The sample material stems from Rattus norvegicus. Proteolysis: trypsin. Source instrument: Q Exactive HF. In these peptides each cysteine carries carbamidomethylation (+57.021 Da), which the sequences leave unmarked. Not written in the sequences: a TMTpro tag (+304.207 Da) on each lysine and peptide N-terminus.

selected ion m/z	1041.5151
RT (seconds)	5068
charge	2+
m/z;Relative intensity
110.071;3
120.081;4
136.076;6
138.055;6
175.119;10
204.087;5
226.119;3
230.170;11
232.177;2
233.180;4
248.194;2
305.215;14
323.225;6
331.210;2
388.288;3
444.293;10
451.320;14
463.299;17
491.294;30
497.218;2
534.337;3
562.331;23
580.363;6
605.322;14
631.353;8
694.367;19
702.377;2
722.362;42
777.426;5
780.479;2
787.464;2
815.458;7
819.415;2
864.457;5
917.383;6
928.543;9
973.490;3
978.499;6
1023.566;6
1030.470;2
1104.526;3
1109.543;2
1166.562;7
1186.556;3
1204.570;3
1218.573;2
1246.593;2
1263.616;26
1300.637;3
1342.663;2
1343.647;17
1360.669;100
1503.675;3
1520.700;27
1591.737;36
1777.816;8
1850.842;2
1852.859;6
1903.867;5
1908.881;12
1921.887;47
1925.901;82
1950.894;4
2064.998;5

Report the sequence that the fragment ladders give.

Neutral mass 2081.016 Da (precursor m/z 1041.5151, 2+).

Take water plus a proton (19.018) as the start and read the y series from the C-terminus:
y1 175.119: +156.101 = R
y(n) 331.210: +156.091 = possibly R, or G + V (order not shown)
y(n) 444.293: +113.083 = L/I
y(n) 777.426: +333.133 = possibly F + W, or M(+15.99) + W (order not shown)
y(n) 864.457: +87.031 = S
y(n) 978.499: +114.042 = N
y(n) 1109.543: +131.044 = M
y(n) 1166.562: +57.019 = G
y(n) 1263.616: +97.054 = P
y(n) 1360.669: +97.053 = P
y(n) 1520.700: +160.031 = C(+57.02)
y(n) 1591.737: +71.037 = A
Beyond the last y ion, up to the whole peptide (MH+): 490.29 = W with the terminal +304.21

From a start of one proton (1.007), the b ions read from the N-terminal end:
b1 491.294: +490.287 = W with the terminal +304.21
b2 562.331: +71.037 = A
b3 722.362: +160.031 = C(+57.02)
b4 819.415: +97.053 = P
b6 973.490: +154.075 = possibly G + P (order not shown)
b7 1104.526: +131.036 = M
b8 1218.573: +114.047 = N

Partial sequence: WACPPGMNS(333.133 Da)L(156.091 Da)R. Mass does not tell L from I, so L stands for either.

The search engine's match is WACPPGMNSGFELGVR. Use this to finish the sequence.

GFE accounts for the 333.133 gap (calc. 333.132).
GV accounts for the 156.091 gap (calc. 156.090).
Total: 2081.015 Da calculated, 2081.016 Da from the precursor.

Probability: 99%
Identified fragments: 120.081 (imm F), 175.119 (y1+), 305.215 (whole tag), 331.210 (y3+), 444.293 (y4+), 463.299 (a1+), 491.294 (b1+), 497.218 (internal PPGMN), 534.337 (a2+), 562.331 (b2+), 694.367 (a3+), 722.362 (b3+), 777.426 (y7+), 819.415 (b4+), 864.457 (y8+), 973.490 (b6+), 978.499 (y9+), 1104.526 (b7+), 1109.543 (y10+), 1166.562 (y11+), 1218.573 (b8+), 1246.593 (y12-NH3+), 1263.616 (y12+), 1342.663 (y13-H2O+), 1343.647 (y13-NH3+), 1360.669 (y13+), 1503.675 (y14-NH3+), 1520.700 (y14+), 1591.737 (y15+)